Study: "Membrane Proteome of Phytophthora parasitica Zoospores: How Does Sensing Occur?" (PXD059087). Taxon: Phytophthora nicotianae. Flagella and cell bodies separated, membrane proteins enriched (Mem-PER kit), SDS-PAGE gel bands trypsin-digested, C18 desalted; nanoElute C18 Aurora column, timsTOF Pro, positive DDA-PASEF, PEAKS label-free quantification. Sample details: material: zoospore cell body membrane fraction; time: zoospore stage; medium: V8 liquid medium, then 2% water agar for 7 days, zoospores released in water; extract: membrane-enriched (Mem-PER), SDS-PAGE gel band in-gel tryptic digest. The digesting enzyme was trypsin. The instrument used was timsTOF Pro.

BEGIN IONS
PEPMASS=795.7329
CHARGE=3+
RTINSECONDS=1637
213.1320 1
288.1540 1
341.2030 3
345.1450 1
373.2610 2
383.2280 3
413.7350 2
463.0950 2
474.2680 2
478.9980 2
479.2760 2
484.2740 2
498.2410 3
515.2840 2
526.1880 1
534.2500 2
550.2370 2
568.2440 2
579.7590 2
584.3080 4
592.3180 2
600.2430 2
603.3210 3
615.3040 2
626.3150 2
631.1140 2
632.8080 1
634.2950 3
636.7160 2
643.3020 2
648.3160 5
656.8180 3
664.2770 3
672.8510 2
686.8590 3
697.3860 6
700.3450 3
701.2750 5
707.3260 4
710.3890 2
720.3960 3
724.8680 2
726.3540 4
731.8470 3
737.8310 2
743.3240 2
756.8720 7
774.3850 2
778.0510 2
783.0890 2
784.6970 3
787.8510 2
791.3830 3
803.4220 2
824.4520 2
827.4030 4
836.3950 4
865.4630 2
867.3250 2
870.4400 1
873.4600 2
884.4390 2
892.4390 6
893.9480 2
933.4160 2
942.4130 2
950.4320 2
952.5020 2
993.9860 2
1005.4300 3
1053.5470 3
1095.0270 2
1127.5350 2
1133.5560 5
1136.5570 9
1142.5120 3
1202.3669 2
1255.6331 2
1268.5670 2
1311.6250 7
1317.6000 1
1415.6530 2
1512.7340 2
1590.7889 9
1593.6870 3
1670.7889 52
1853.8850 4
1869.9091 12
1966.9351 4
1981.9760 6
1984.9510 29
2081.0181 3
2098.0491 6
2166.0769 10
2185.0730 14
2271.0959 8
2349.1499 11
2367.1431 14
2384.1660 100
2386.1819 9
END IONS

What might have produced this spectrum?
ISSINSISAVC[Carbamidomethyl]EATGANVHEVAR
Estimated confidence: high

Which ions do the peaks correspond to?
* 288.1540 = b3
* 383.2280 = b4-H2O
* 474.2680 = y4
* 515.2840 = b5
* 584.3080 = b6-H2O
* 697.3860 = b7-H2O
* 707.3260 = y13++
* 710.3890 = y6
* 756.8720 = y14++
* 824.4520 = y7
* 873.4600 = b9
* 892.4390 = y17++
* 952.5020 = y9
* 1053.5470 = y10
* 1127.5350 = y22-H2O++
* 1136.5570 = y22++
* 1512.7340 = y14
* 1670.7889 = y16
* 1853.8850 = y18-NH3
* 1966.9351 = y19-H2O
* 1984.9510 = y19
* 2081.0181 = y20-NH3
* 2098.0491 = y20
* 2185.0730 = y21

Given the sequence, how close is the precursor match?
Expected m/z 795.7324; deviation +0.6 ppm.

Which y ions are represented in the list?
y4, y6, y7, y9, y10, y13, y14, y16, y17, y19, y20, y21 and y22.

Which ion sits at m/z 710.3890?
The ion at m/z 710.3890 is y6, corresponding to the last 6 residues (VHEVAR), charge 1+.